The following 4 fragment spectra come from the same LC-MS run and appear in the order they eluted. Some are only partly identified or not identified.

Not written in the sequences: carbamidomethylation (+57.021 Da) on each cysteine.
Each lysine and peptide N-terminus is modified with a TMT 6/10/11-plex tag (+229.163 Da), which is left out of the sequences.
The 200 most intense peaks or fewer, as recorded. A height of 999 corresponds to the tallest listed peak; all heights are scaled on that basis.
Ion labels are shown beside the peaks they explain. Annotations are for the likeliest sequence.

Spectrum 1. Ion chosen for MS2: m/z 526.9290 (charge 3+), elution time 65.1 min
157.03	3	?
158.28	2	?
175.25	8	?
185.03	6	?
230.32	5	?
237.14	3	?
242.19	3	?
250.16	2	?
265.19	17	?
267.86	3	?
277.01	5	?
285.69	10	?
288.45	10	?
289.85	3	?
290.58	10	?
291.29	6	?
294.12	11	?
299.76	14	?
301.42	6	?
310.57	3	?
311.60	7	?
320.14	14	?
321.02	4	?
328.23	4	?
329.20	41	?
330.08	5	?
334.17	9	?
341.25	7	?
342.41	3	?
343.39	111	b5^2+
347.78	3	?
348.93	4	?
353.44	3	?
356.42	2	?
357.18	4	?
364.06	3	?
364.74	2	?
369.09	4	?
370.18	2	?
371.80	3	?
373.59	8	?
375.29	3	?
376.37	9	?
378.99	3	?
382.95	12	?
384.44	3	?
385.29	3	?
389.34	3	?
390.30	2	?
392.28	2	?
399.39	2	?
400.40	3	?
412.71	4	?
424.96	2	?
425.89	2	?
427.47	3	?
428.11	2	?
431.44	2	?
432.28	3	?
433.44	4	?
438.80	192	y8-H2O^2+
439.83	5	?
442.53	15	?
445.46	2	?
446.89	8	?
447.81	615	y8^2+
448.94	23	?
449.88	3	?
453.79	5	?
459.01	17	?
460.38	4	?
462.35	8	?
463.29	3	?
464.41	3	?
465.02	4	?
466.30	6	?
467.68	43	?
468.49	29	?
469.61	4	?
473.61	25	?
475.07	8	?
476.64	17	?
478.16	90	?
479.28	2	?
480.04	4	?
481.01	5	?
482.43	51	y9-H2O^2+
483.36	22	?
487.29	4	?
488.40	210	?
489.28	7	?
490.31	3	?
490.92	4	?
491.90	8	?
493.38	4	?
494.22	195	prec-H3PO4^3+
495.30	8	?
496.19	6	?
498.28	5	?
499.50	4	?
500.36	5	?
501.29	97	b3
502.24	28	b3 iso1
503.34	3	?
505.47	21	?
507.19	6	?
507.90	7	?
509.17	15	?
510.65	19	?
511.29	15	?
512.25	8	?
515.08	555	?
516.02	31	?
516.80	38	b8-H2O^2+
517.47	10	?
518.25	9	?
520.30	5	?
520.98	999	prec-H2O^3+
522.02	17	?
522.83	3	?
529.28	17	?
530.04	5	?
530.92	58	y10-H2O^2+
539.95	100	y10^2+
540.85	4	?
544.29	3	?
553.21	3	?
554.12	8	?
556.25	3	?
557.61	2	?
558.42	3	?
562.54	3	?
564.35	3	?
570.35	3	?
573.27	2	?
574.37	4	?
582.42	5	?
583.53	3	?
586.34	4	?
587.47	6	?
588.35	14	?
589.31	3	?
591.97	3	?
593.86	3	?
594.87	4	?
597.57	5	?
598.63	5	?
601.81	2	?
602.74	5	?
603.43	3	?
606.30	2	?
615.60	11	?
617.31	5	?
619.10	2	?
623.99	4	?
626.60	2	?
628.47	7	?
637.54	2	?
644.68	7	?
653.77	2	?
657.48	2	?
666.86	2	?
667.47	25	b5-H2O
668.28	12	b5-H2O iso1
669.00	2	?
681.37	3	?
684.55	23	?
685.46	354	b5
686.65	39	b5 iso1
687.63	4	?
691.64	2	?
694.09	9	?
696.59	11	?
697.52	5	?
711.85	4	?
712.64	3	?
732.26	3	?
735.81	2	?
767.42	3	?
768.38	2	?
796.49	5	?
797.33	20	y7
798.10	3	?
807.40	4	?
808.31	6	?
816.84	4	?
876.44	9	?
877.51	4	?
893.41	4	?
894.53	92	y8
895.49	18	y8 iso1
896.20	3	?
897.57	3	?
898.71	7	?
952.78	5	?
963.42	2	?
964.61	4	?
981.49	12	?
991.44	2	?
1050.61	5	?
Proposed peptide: SPSPSPTS[Phospho]PGSLR
Conf.: probable, 90%
Alternative assignments: SPSPSPT[Phospho]SPGSLR, outside chance, 5%
PTMs: phosphorylation on S8
Precursor neutral mass: 1577.765 Da

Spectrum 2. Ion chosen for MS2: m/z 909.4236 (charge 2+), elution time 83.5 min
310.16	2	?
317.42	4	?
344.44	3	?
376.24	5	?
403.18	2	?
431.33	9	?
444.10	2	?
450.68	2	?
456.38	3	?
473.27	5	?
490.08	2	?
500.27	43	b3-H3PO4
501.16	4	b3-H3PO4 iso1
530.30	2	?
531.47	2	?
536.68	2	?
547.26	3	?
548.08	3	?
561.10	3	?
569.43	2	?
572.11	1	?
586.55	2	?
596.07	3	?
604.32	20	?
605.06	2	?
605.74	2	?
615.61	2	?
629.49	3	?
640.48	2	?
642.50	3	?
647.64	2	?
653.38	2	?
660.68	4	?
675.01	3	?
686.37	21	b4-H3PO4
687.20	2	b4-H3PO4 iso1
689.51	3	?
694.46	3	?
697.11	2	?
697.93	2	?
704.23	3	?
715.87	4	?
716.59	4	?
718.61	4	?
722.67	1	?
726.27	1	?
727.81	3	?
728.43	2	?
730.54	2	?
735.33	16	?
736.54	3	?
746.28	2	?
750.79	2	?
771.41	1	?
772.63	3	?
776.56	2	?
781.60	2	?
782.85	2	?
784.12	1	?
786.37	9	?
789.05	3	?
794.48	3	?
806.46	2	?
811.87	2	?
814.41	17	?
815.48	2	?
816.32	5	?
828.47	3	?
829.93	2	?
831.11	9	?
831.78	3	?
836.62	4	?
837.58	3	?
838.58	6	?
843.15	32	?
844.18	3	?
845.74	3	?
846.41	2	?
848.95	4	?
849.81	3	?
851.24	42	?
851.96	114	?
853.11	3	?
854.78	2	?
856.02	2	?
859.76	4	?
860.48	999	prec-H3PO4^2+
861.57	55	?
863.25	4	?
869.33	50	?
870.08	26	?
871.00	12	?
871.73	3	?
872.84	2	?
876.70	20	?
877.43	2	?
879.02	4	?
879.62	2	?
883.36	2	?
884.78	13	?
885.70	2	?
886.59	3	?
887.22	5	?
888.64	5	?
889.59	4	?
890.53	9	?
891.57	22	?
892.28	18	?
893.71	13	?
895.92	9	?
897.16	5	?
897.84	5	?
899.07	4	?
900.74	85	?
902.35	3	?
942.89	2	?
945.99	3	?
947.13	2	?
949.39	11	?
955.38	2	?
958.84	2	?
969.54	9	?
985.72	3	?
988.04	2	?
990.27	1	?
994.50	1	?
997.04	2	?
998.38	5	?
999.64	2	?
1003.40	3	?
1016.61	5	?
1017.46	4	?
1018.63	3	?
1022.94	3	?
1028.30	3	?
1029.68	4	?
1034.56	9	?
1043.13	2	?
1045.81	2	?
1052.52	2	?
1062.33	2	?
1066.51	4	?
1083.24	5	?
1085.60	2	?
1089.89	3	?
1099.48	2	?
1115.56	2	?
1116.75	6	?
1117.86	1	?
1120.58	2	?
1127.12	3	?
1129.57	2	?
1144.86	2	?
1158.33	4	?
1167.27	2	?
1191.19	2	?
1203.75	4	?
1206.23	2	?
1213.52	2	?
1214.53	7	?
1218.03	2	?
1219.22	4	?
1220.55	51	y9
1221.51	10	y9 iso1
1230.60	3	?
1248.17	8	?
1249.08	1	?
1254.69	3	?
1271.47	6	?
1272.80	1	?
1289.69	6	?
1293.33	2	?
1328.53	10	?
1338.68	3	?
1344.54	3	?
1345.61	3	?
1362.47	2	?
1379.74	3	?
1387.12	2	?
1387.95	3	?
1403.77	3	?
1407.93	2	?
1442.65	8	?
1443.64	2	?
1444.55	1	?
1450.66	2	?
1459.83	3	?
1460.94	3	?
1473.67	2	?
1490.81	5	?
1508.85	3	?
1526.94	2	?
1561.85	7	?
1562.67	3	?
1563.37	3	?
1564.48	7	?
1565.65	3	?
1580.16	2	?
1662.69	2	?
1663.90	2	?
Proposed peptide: SNS[Phospho]WQGNMGGNK
Conf.: uncertain, 55%
Alternative assignments: S[Phospho]NSWQGNMGGNK, uncertain, 45%
Precursor neutral mass: 1816.833 Da

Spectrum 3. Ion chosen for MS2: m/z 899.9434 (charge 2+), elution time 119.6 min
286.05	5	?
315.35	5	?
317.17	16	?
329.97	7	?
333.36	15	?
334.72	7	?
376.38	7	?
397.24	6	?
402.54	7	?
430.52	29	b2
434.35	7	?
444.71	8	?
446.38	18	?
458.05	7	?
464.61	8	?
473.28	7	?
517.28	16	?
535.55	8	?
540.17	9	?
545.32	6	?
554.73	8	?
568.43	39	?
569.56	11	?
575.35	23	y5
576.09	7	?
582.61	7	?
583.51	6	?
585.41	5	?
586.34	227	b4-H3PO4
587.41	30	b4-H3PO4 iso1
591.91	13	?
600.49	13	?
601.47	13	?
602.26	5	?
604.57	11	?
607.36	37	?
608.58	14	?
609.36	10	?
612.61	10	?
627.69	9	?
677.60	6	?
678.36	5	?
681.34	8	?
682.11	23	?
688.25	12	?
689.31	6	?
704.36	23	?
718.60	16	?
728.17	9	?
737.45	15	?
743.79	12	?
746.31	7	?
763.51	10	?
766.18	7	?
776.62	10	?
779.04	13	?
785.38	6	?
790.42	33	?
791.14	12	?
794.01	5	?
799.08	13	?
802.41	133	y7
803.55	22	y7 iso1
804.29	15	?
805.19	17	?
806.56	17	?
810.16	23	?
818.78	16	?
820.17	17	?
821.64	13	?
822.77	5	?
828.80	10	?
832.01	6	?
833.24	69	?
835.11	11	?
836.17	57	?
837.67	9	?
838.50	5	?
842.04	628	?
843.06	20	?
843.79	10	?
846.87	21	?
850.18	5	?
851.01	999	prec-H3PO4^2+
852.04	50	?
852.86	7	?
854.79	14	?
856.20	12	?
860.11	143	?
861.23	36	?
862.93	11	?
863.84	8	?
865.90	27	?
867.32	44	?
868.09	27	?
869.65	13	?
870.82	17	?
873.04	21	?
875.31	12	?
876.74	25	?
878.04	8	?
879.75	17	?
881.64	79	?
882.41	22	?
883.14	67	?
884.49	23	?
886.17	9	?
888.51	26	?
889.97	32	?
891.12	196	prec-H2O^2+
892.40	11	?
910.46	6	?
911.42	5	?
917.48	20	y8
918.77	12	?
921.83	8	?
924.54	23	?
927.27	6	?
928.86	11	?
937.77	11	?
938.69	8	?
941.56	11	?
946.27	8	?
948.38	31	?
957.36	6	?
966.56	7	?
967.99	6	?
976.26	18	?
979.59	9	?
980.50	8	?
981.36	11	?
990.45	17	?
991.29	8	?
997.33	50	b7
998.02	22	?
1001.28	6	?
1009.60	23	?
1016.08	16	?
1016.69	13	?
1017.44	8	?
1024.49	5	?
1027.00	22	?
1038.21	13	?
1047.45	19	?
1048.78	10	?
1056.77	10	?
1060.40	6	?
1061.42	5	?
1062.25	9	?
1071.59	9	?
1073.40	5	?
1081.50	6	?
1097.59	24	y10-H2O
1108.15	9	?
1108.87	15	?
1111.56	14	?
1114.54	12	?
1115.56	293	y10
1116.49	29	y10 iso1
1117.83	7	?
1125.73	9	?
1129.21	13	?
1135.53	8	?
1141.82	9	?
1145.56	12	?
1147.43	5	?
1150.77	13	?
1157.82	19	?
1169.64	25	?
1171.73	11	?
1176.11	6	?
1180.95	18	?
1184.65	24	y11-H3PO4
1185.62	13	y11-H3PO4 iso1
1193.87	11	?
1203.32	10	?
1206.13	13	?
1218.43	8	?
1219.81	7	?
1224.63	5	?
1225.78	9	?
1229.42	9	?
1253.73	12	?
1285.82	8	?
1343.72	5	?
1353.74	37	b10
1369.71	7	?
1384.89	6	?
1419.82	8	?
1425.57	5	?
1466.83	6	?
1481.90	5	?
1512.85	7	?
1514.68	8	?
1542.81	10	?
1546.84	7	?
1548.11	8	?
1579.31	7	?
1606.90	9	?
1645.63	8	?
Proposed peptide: SLSS[Phospho]PTDNLELSAR
Conf.: probable, 95%
PTMs: phosphorylation on S4
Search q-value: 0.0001
Precursor neutral mass: 1797.872 Da

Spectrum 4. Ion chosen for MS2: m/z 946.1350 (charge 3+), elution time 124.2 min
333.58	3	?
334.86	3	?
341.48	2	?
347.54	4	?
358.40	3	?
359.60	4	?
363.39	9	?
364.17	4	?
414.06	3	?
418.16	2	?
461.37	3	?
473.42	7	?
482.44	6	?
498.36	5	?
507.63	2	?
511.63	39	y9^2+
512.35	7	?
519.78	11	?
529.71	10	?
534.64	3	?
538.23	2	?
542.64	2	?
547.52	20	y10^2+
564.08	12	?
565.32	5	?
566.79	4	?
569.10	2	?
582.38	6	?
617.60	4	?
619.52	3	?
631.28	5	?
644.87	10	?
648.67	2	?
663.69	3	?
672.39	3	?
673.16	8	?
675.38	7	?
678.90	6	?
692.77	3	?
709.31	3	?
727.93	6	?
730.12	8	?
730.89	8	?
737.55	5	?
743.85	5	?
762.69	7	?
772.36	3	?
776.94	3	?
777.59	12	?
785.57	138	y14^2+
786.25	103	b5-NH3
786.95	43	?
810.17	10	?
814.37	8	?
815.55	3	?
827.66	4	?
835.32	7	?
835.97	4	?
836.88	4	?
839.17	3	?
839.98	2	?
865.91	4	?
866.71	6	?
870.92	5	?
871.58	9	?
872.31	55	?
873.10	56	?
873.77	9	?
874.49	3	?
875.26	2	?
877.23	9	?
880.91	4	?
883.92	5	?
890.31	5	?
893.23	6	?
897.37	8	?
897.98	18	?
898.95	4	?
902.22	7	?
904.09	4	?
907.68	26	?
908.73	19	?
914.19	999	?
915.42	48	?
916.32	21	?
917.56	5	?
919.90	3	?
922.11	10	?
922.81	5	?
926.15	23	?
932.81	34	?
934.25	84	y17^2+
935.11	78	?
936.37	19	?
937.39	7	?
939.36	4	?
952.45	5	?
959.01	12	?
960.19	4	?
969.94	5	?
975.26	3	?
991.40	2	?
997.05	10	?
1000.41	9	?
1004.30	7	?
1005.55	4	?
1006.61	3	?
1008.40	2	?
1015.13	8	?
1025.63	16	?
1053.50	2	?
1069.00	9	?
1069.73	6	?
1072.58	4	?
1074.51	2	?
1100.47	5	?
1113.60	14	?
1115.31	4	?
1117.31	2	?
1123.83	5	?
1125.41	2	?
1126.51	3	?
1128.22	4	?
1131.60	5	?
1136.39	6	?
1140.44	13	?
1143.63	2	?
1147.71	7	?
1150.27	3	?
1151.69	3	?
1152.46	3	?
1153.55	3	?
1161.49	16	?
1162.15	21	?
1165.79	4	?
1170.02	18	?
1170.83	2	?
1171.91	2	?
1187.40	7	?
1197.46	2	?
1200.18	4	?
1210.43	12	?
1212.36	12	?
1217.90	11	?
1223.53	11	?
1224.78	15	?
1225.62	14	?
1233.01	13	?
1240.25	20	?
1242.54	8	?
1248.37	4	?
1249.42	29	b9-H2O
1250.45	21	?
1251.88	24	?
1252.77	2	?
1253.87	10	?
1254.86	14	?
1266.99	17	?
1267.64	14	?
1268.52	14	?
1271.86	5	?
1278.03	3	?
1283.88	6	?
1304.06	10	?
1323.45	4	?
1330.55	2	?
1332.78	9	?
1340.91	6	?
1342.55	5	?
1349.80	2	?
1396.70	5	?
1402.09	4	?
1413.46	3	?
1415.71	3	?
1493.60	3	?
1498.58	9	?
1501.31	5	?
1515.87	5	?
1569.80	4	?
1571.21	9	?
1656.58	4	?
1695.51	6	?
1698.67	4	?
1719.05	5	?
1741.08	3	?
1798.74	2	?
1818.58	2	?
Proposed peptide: TSPCQS[Phospho]PTVPEYSAPSLPIRPSR
Conf.: uncertain, 55%
Alternative assignments: TS[Phospho]PCQSPTVPEYSAPSLPIRPSR, outside chance, 30%
Precursor neutral mass: 2835.383 Da

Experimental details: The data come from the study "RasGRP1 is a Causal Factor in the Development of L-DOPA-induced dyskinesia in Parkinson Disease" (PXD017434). The sample is from Mus musculus. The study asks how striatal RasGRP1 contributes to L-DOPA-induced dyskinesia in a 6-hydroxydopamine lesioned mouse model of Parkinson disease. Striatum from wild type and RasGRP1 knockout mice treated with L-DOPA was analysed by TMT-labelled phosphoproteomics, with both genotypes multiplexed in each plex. The sample: material: striatum; treatment: L-DOPA; extract: phosphopeptide enrichment (Fe-NTA). Cleaved with trypsin. Fragment spectra were generated by CID and measured on Orbitrap Fusion. MS2 resolution: low (0.5 m/z tolerance).